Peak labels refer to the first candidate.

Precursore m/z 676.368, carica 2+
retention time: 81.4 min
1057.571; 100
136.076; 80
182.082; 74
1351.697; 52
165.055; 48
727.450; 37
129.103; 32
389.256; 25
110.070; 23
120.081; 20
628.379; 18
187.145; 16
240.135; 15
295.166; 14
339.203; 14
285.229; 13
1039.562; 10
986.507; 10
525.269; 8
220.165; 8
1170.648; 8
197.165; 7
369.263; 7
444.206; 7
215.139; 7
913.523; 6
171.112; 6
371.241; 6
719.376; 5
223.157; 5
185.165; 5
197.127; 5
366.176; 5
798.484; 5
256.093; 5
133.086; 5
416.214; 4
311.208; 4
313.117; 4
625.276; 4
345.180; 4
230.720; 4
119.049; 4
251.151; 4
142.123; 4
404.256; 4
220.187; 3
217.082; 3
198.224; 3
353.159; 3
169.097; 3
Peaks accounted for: b11 = 1057.57; Imm-Y = 136.08; y1 = 182.08; b7 = 727.45; b3 = 389.26; Imm-F = 120.08; b6 = 628.38; int PAA = 240.14; y2 = 295.17; int PAAV = 339.20; b11-H2O = 1039.56; int PAAVAD = 525.27; b12 = 1170.65; b9 = 913.52; int AV = 171.11; b3-H2O = 371.24; b8 = 798.48; y6 = 625.28; int PA = 169.10
Proposed sequence: KFLPAAVADSGIY
How sure: confident
Mods: none; Formula: C64H98N14O18; Bond coverage: 7 of 12; Protein's organism: Homo sapiens; Observed mass: 1350.721 Da

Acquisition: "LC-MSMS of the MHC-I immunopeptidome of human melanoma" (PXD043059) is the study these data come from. The sample originates from Homo sapiens. Recorded for this sample: extract: MHC class I immunoprecipitated peptides. The analysis was done without digesting the sample with a protease. Instrument for these spectra: orbitrap.